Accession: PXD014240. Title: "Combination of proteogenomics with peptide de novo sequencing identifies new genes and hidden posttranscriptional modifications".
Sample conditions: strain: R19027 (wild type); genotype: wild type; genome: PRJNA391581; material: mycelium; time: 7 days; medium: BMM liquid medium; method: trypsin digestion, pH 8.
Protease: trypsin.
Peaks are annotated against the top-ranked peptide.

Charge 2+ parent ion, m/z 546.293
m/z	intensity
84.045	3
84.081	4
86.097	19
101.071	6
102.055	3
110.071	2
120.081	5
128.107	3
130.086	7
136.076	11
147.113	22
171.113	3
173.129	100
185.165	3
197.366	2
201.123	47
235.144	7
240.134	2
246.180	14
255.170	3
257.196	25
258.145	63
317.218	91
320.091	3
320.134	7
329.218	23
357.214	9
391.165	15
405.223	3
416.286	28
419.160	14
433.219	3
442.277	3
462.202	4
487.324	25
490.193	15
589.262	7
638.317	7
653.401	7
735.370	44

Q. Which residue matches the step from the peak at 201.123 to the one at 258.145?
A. The residue mass of glycine (G) is 57.021, which matches the gap of 57.022.

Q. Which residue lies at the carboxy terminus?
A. K = lysine.

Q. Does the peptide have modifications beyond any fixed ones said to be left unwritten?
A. Yes, the peptide bears trioxidation on C6.

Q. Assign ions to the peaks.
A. {"147.113": "y1", "246.180": "y2", "317.218": "y3", "416.286": "y4", "487.324": "y5", "638.317": "y6", "735.370": "y7", "201.123": "b2", "258.145": "b3", "357.214": "b4", "130.086": "y1-17", "240.134": "b3-18", "173.129": "a2", "329.218": "a4", "171.113": "int AV", "320.091": "int PC[Trioxidation]A", "419.160": "int VPC[Trioxidation]A", "490.193": "int PC[Trioxidation]AVA", "589.262": "int PC[Trioxidation]AVAV", "84.081": "K-17 immonium"}

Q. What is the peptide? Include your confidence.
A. TVGVPC[Trioxidation]AVAVK 90%

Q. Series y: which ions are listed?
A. y1, y2, y3, y4, y5, y6 and y7.